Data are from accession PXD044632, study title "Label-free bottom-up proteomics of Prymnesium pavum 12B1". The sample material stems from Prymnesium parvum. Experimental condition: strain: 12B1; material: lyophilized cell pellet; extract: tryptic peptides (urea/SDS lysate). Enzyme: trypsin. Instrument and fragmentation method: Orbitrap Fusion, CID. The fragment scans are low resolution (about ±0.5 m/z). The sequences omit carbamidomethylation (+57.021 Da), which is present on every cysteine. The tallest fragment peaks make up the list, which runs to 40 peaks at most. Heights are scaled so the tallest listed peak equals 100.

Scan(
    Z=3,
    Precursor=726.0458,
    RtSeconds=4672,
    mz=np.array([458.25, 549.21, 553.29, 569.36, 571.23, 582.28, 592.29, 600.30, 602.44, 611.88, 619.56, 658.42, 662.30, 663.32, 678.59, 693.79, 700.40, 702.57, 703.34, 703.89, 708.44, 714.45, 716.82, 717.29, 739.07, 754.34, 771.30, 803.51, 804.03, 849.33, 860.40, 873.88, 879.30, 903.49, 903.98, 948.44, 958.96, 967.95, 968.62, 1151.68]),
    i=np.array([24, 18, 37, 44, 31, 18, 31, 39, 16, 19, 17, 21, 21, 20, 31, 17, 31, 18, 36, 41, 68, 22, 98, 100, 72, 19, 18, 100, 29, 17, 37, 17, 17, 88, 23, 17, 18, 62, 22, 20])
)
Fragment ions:
b5 458.25
y4 553.29
b6 571.23
y10 2+ 582.28
b13 2+ 662.30
b7 700.40
y19 3+ 702.57
y12 2+ or b14-H2O 2+ 703.34
y13 2+ 739.07
b8 771.30
y14 2+ 803.51
y15 2+ 860.40
y16 2+ 903.49
y17 2+ 967.95
Best candidate: AAVESLEANQVPLTEAQLHR (prob. 90%)
Theoretical neutral mass: 2175.1284 Da; Precursor error: -5.9 ppm; Share of listed intensity explained: 43%; Bond coverage: 10 of 19; Taxon: Prymnesium parvum; Measured neutral mass: 2175.116 Da; Stretches of unproven order: A2-V3, N9-Q10, V11-L13, T14-A16, Q17-R20